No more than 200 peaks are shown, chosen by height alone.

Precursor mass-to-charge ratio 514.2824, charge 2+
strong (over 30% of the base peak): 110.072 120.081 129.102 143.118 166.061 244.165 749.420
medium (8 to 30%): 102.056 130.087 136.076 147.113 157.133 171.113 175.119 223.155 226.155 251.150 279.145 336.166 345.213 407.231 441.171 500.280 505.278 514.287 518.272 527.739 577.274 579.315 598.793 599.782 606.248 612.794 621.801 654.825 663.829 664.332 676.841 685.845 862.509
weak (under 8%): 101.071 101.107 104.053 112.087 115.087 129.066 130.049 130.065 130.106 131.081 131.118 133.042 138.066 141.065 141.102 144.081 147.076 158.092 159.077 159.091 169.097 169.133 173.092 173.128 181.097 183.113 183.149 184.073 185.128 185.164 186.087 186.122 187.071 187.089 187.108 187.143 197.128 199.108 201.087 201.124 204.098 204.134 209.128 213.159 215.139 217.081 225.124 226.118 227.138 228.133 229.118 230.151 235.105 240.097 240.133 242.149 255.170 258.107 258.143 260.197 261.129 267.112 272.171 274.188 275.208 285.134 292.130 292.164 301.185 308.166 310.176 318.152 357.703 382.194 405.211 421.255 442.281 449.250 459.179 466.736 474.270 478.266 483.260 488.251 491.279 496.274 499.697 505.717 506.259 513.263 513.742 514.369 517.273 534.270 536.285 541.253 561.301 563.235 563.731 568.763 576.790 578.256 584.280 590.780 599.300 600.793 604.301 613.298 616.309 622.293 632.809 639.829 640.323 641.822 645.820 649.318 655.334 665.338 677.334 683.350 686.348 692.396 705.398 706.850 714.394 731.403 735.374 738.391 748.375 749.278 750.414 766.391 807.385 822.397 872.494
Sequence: (fo)-HIGISFTPK
Confidence in the match: 90%
PTMs: formylation on the N-terminus
Calculated mass: 1026.5498 Da
Mass error: +0.4 ppm
Share of listed intensity explained: 50%
Taxon: Mus musculus
Precursor neutral mass: 1026.550 Da
Residues the ladder does not order: none
Fragment annotation:
147.113 y1
244.165 y2
345.213 y3
579.315 y5
692.396 y6
749.420 y7
862.509 y8
166.061 b1
279.145 b2
336.166 b3
449.250 b4
536.285 b5
683.350 b6
129.102 y1-H2O
130.087 y1-NH3
226.155 y2-H2O
227.138 y2-NH3
474.270 y4-H2O
561.301 y5-H2O
731.403 y7-H2O
318.152 b3-H2O
518.272 b5-H2O
766.391 b7-H2O
138.066 a1
251.150 a2
421.255 a4
505.278 prec-H2O++
143.118 internal IG-CO
171.113 internal IG
173.128 internal IS-CO
181.097 internal TP-H2O
183.113 internal IS-H2O
199.108 internal TP
201.124 internal IS
235.105 internal SF
240.133 internal GIS-H2O
258.143 internal GIS
405.211 internal GISF
101.107 imm K
110.072 imm H
120.081 imm F

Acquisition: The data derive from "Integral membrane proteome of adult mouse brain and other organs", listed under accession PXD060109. The biological source of the sample is Mus musculus. Experimental condition: genotype: wild type; material: skeletal muscle; extract: integral membrane fraction (carbonate-extracted); time: adult. Digestion protease: trypsin.